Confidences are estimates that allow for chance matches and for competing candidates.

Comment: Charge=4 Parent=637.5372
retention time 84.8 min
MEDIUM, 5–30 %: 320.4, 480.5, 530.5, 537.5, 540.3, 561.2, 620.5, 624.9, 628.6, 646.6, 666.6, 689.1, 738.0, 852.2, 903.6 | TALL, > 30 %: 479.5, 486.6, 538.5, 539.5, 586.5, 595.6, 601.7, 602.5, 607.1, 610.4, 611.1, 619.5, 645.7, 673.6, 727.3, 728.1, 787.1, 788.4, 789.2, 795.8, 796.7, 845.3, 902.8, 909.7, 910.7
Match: RGEQC[Carbamidomethyl]VDIDEC[Propionamide]TIPPYC[Carbamidomethyl]HQR, probability 40%
Precursor neutral mass: 2546.120 Da
Explained peaks: b9++ (537.5), b10++ (601.7), y10++ (673.6), b11++ (689.1), y11++ (738.0), b13++ or y12++ (795.8), b7+ (845.3), y13++ (852.2), y14++ (909.7)

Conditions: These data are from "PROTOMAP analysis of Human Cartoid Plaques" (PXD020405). The biological source of the sample is Homo sapiens. The sample: material: carotid atherosclerotic plaque tissue; clinical group: carotid atherosclerosis; method: SDS-PAGE in-gel tryptic digest, label-free LC-MS/MS; fraction: gel band 9. The sample was digested using trypsin. The fragmentation method was CID. MS2 resolution: low (0.5 m/z tolerance).